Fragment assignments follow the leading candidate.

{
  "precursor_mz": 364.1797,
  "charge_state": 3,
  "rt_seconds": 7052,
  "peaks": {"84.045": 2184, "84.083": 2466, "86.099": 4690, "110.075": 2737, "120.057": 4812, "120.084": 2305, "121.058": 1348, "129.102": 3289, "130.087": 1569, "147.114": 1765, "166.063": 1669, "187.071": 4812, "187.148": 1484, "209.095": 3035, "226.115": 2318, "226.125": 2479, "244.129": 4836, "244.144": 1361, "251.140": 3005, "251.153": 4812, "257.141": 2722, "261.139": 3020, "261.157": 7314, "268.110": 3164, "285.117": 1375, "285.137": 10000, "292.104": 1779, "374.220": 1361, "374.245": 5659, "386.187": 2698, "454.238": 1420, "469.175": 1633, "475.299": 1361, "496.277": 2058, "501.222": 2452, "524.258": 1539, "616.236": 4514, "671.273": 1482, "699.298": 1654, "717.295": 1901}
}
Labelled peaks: 147.114 (y1+ +K); 261.157 (y2+ +N); 374.245 (y3+ +I); 475.299 (y4+ +T); 285.137 (b2+ +FH); 386.187 (b3+ +T); 501.222 (b4+ +D); 616.236 (b5+ +D); 717.295 (b6+ +T); 129.102 (y1-H2O+); 130.087 (y1-NH3+); 244.129 (y2-NH3+); 699.298 (b6-H2O+); 120.084 (a1+); 257.141 (a2+); 469.175 (internal HTDD); 84.083 (imm(K-NH3)); 86.099 (imm(L/I)); 110.075 (imm(H))
Assignment: FHTDDTINK, 99%
Molecular formula: C47H71N13O17; Error: +7.5 ppm; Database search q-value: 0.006; Residues whose order the peaks leave open: F1-H2

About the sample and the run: The analysed material came from Xenopus laevis. The proteins underwent trypsin digestion.